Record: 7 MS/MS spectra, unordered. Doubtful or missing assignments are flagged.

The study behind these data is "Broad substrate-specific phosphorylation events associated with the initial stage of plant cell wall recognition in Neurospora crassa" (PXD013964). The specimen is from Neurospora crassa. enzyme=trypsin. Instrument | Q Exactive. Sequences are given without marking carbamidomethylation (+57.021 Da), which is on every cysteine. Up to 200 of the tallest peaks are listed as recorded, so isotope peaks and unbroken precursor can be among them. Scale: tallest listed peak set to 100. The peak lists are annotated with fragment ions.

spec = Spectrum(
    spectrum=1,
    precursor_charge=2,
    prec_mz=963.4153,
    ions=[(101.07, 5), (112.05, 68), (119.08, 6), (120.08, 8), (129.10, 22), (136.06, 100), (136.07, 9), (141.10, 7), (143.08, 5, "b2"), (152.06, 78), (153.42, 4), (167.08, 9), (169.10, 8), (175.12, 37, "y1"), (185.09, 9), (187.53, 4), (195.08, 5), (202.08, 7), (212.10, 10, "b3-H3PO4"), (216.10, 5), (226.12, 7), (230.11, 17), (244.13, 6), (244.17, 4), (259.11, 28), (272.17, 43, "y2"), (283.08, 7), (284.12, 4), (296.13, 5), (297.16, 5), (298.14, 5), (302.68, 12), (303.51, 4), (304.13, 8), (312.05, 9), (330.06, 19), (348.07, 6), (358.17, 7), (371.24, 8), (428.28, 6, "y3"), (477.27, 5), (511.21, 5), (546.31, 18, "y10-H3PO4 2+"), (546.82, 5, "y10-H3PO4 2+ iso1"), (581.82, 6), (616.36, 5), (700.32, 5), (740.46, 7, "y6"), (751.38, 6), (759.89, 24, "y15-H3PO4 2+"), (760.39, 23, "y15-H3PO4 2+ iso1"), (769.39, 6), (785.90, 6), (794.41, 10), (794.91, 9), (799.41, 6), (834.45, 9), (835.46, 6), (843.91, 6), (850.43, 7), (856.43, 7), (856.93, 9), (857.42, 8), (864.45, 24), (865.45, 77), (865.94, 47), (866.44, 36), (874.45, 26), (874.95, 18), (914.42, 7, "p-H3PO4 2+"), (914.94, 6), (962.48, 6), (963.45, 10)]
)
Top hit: AAS[Phospho]PGSADNAPS[Phospho]PSKRPR - 0.60; alternatively AASPGS[Phospho]ADNAPS[Phospho]PSKRPR - 0.15; alternatively AAS[Phospho]PGSADNAPSPS[Phospho]KRPR - 0.10; alternatively none of these - 0.15

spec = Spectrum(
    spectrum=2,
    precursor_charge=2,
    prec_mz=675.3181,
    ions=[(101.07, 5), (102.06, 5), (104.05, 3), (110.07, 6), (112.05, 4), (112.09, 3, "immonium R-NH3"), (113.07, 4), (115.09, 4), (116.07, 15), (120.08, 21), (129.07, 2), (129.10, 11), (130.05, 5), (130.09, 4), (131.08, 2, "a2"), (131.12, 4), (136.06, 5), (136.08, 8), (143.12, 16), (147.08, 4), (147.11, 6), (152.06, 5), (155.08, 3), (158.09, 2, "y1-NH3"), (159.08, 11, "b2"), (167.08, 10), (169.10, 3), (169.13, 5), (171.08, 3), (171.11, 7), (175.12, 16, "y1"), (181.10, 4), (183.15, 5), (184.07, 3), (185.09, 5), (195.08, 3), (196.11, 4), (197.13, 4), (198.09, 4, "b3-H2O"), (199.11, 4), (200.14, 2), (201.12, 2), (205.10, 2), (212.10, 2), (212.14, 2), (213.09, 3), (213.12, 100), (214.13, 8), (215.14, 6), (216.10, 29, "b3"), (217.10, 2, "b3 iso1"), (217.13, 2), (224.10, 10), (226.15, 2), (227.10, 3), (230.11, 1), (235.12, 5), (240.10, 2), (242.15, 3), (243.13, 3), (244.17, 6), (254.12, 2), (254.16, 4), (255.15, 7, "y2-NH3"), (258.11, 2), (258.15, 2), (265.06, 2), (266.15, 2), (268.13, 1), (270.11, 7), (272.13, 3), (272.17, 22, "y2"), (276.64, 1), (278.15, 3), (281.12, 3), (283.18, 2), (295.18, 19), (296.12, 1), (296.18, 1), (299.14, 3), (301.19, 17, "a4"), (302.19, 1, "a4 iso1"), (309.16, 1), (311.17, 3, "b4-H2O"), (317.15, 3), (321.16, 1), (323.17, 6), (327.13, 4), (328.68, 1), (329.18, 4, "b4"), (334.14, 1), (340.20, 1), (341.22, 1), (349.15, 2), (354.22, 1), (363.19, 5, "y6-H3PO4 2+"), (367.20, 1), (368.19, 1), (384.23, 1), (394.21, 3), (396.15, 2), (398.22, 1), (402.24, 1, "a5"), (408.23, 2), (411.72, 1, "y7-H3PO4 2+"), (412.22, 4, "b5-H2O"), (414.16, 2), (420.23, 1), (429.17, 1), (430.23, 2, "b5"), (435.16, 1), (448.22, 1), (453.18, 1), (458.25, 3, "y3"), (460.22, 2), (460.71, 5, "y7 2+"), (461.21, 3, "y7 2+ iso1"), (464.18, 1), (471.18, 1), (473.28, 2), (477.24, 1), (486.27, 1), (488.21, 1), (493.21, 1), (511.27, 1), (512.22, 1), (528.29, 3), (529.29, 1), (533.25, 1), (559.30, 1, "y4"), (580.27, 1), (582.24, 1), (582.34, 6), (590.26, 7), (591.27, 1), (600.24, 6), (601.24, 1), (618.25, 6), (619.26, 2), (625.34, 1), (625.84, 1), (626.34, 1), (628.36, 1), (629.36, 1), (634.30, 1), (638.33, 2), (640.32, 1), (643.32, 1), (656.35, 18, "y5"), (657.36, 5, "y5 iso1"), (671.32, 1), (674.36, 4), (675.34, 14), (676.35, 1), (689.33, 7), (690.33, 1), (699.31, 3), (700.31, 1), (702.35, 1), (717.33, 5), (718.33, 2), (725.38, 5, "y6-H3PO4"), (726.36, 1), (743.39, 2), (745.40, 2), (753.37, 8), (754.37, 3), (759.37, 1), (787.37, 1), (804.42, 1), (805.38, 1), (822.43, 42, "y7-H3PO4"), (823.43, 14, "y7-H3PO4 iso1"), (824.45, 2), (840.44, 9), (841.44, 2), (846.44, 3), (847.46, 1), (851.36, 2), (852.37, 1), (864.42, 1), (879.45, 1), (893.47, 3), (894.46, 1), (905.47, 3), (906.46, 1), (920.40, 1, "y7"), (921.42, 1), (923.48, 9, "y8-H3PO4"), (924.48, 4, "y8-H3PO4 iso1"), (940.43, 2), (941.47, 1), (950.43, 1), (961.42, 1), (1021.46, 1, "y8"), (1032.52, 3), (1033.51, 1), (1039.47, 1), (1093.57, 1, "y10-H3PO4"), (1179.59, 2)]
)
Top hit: TGGITPS[Phospho]PTWPR - 0.99

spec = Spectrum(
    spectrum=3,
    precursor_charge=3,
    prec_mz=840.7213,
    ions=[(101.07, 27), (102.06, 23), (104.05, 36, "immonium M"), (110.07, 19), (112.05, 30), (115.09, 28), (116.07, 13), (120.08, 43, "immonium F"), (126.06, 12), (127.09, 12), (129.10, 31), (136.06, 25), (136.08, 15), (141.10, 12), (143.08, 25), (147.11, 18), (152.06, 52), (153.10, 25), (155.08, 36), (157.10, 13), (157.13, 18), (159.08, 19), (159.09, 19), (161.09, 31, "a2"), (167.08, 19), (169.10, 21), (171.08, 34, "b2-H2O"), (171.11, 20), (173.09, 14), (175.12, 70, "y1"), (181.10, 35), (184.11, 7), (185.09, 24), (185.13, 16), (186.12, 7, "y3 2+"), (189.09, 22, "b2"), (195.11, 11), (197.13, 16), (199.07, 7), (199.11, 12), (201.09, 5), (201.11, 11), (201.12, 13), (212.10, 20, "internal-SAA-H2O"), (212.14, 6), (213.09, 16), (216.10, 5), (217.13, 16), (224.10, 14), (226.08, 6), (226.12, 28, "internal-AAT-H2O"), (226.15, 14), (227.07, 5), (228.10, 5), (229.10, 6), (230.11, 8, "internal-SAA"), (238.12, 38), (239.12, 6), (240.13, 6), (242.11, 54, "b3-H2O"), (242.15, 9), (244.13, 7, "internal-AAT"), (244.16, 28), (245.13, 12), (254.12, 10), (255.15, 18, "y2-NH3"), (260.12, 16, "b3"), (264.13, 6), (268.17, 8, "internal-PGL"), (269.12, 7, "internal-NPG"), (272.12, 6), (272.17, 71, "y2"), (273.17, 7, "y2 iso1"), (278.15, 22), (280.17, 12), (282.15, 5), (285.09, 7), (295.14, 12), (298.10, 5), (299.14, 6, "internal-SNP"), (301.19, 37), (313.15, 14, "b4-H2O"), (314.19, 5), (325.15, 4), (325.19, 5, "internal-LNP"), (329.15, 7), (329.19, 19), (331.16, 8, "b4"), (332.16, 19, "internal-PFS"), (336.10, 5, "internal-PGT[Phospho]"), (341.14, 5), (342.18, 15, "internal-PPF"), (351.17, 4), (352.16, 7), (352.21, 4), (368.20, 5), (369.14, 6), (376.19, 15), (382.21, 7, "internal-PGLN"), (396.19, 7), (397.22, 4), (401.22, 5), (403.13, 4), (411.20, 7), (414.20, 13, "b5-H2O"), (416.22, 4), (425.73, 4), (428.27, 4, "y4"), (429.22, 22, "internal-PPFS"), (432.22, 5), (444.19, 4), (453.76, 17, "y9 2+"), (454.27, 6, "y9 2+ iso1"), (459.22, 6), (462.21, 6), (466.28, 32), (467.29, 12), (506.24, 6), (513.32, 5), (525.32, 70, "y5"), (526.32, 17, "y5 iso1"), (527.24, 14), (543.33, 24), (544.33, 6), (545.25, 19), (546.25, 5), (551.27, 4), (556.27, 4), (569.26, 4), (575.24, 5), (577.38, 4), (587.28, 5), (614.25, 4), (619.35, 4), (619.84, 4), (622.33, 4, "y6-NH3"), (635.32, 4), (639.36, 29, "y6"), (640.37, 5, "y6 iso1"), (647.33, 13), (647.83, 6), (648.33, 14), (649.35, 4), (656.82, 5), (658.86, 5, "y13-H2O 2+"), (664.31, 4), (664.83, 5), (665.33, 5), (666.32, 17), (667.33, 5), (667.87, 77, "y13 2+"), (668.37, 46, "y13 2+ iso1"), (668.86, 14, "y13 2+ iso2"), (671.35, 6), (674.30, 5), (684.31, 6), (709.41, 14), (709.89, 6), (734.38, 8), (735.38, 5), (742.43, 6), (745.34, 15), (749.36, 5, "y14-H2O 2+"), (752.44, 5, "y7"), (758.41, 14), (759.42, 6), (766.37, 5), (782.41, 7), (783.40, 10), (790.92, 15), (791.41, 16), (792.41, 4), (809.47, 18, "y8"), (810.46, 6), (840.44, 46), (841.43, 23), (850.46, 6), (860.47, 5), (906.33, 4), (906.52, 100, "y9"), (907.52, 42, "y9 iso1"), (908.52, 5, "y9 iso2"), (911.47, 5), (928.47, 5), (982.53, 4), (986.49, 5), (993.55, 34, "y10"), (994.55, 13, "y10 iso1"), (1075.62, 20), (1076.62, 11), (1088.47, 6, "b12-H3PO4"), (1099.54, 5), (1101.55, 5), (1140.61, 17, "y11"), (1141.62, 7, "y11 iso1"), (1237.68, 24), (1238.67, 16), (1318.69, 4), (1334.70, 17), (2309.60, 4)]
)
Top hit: TSAATMSSNPGT[Phospho]PPFSPGLNPGVPR - 0.40; alternatively TSAATMSS[Phospho]NPGTPPFSPGLNPGVPR - 0.30; alternatively TSAATMS[Phospho]SNPGTPPFSPGLNPGVPR - 0.15; alternatively TSAAT[Phospho]MSSNPGTPPFSPGLNPGVPR - 0.10

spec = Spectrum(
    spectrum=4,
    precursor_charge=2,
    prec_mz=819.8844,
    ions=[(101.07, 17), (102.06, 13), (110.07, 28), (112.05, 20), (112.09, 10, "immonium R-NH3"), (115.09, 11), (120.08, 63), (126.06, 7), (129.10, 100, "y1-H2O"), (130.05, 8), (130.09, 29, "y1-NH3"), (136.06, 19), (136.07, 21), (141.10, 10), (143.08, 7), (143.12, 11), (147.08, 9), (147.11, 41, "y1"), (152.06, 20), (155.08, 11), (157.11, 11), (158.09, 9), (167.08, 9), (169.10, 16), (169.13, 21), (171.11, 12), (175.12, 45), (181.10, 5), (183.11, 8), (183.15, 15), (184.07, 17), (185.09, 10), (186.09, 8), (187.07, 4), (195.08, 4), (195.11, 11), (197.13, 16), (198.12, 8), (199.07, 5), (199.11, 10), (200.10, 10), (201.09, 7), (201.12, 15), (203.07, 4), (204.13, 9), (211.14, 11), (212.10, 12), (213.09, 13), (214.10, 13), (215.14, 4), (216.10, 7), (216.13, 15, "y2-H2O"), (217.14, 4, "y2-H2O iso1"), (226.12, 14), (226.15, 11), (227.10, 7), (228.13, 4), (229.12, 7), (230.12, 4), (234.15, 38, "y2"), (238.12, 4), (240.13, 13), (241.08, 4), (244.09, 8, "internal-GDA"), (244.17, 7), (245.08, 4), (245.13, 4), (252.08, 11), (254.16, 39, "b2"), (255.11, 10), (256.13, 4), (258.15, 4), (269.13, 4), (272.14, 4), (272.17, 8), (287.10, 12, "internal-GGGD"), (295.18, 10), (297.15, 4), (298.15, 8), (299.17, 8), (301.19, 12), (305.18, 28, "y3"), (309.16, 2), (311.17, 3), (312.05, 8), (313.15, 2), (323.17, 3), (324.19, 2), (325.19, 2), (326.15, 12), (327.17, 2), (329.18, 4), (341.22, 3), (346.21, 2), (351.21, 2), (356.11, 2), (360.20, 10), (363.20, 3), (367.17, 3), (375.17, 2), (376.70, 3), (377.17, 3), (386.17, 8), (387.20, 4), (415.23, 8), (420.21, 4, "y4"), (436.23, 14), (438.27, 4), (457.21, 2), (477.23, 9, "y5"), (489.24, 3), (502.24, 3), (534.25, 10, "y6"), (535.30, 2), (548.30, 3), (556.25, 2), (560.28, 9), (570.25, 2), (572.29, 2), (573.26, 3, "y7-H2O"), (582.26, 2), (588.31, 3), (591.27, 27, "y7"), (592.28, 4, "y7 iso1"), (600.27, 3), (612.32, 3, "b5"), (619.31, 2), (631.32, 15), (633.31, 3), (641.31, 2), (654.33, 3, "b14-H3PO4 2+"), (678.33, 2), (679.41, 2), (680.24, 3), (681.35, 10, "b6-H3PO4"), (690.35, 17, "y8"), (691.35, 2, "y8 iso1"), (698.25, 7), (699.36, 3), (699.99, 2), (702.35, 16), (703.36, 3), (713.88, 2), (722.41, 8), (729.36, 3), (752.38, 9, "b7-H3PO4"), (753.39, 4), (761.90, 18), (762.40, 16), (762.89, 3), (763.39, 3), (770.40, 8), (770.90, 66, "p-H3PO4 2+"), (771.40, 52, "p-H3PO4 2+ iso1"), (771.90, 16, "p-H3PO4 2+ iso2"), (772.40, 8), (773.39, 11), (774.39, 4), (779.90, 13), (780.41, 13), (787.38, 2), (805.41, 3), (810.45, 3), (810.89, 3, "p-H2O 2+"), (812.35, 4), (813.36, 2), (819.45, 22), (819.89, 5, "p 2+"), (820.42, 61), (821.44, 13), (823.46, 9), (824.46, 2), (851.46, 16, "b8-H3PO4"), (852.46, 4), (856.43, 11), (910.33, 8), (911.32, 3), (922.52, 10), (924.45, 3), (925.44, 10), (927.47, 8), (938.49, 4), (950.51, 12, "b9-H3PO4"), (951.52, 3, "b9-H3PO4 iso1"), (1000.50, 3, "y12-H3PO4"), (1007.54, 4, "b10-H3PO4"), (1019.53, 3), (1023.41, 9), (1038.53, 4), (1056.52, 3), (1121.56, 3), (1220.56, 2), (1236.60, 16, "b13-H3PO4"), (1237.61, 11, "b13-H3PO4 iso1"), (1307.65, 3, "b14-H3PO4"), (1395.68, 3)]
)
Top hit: RPTWAS[Phospho]AVVGGGDASK - 0.70; alternatively RPT[Phospho]WASAVVGGGDASK - 0.30

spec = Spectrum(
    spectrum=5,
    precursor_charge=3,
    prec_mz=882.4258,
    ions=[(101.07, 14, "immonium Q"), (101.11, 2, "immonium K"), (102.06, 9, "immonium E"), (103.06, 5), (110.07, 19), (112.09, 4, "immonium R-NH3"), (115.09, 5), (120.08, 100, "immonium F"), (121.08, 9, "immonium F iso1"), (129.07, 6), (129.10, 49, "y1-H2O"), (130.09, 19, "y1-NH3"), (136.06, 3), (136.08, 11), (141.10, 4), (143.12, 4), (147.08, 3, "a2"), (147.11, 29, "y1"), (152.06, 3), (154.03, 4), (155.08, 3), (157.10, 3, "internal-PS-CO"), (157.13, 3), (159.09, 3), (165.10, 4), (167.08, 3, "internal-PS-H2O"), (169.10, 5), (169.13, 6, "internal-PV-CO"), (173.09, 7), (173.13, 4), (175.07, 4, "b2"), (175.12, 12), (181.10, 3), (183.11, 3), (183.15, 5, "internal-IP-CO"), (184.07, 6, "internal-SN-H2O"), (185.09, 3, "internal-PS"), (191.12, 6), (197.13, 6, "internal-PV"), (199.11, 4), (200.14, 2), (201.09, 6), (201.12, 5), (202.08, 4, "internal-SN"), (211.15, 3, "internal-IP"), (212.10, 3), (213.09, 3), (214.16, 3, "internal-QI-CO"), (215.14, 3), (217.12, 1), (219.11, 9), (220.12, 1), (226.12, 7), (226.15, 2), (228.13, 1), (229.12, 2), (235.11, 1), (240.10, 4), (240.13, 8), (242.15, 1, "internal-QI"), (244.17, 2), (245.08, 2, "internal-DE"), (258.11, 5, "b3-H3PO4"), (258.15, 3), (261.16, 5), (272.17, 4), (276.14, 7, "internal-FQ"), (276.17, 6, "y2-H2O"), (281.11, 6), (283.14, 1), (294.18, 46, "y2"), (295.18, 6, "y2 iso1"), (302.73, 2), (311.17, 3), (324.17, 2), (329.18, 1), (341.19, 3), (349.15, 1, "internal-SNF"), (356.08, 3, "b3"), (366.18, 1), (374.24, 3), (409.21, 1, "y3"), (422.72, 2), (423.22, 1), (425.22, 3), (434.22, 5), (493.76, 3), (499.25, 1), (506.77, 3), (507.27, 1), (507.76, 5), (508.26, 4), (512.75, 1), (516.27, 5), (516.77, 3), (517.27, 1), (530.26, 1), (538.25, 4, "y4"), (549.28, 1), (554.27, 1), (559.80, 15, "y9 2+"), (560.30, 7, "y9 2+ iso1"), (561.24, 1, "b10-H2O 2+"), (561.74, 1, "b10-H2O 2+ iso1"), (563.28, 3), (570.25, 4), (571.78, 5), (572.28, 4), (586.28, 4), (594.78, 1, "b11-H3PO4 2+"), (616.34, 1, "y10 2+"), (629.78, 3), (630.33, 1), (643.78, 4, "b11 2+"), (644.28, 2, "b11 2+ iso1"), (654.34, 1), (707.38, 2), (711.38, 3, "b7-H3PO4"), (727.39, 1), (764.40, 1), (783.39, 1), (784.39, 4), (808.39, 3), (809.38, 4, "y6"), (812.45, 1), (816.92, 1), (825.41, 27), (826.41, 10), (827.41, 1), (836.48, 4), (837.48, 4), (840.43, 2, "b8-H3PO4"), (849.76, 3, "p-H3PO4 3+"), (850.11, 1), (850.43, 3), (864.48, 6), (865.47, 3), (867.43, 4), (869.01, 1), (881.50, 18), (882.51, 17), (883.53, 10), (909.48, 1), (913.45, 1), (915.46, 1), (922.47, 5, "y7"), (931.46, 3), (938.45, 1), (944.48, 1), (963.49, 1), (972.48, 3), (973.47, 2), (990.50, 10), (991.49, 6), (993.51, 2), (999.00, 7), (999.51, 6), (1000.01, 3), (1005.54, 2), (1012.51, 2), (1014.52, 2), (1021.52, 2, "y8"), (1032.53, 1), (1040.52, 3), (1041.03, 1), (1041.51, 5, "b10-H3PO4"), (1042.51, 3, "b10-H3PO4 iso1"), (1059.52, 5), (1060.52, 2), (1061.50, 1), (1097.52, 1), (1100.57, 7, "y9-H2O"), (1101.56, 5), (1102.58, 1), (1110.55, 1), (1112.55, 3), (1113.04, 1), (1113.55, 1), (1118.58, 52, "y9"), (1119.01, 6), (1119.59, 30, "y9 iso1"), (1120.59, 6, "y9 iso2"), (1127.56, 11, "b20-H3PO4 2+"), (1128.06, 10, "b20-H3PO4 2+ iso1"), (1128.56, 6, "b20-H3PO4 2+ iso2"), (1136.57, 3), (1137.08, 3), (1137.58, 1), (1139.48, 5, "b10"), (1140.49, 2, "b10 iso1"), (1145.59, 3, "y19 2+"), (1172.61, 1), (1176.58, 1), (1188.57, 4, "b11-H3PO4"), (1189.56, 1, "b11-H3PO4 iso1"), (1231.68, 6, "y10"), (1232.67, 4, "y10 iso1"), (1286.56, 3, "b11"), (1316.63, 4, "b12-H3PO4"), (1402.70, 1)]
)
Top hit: SST[Phospho]PSRIESNFQIPVLRDEDFK - 0.75; alternatively S[Phospho]STPSRIESNFQIPVLRDEDFK - 0.05; alternatively SSTPS[Phospho]RIESNFQIPVLRDEDFK - 0.05; alternatively SS[Phospho]TPSRIESNFQIPVLRDEDFK - 0.05

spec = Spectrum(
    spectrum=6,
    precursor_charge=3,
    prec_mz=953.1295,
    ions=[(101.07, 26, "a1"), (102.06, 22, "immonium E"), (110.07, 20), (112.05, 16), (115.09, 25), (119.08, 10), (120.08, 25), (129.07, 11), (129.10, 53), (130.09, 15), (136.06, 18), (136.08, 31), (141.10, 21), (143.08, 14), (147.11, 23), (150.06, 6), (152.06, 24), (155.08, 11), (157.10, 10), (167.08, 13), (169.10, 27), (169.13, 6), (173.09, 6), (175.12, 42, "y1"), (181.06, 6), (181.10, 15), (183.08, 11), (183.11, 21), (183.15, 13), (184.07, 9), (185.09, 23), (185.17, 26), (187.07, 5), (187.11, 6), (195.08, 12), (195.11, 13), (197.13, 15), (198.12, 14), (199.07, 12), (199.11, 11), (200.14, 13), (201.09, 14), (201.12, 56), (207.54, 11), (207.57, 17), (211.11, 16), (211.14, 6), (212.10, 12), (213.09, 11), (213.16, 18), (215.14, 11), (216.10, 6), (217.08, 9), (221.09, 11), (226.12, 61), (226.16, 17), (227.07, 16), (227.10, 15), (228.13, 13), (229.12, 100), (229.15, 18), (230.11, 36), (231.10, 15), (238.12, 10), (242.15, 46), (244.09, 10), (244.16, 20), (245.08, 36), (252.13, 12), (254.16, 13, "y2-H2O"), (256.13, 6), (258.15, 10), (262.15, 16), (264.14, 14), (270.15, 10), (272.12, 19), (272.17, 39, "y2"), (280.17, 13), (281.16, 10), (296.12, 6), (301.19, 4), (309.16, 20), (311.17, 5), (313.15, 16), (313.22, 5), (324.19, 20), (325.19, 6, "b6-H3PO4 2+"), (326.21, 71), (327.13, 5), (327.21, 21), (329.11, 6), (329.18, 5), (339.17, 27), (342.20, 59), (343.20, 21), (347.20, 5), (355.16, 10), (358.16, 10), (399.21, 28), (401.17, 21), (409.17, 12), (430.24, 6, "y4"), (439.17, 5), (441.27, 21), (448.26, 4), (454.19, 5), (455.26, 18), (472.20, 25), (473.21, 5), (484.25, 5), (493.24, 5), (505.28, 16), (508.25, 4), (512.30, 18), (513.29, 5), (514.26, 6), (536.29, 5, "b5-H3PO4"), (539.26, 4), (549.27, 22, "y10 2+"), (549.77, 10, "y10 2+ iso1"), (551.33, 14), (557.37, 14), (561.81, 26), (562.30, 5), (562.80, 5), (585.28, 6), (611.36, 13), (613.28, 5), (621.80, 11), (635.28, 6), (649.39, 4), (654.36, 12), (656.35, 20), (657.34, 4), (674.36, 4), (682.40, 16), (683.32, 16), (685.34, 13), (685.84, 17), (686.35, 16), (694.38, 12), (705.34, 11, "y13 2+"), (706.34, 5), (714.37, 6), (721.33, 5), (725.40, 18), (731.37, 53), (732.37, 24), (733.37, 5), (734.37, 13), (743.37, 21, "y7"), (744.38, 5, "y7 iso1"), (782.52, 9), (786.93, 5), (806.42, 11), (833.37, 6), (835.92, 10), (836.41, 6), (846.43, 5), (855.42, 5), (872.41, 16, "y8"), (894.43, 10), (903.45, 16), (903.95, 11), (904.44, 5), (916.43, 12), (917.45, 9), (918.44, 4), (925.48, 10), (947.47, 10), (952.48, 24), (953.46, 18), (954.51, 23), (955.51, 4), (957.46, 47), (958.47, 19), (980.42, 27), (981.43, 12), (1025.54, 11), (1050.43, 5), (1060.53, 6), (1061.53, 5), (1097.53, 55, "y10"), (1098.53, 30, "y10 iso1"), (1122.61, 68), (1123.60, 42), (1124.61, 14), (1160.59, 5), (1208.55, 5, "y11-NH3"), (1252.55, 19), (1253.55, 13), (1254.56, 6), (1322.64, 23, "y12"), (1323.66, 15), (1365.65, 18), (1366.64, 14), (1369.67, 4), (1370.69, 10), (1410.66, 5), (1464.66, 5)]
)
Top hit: QRAPT[Phospho]ITIDTTAVSPQPQESPESAPR - 0.55; alternatively QRAPTIT[Phospho]IDTTAVSPQPQESPESAPR - 0.25; alternatively none of these - 0.20

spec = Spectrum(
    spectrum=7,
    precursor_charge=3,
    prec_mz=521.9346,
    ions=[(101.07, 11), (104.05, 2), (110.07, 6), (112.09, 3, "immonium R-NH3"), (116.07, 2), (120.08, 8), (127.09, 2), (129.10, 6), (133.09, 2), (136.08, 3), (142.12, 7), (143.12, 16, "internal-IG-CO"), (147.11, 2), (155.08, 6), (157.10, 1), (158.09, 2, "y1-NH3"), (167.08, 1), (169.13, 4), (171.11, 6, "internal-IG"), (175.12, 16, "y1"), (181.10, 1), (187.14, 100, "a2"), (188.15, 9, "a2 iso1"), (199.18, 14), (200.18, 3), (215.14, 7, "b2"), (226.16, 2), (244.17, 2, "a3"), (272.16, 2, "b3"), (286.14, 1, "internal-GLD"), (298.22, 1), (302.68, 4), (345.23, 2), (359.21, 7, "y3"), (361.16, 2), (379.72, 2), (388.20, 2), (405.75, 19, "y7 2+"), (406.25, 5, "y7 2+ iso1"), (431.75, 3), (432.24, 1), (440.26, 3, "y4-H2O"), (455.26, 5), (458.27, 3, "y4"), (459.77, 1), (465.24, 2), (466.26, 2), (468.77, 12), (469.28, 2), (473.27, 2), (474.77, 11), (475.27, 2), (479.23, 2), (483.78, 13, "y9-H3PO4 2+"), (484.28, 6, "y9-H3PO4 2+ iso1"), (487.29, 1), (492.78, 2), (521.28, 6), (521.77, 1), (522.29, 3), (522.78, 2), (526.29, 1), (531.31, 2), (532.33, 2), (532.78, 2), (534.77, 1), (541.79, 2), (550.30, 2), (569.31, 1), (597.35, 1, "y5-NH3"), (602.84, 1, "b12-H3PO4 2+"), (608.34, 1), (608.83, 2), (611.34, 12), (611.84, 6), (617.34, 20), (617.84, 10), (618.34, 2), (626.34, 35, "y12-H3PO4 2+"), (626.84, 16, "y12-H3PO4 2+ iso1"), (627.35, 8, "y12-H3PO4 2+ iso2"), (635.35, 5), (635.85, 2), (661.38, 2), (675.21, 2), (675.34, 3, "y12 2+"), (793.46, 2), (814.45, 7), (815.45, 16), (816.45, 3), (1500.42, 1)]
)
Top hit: TIGLDSS[Phospho]PVRVPSR - 0.95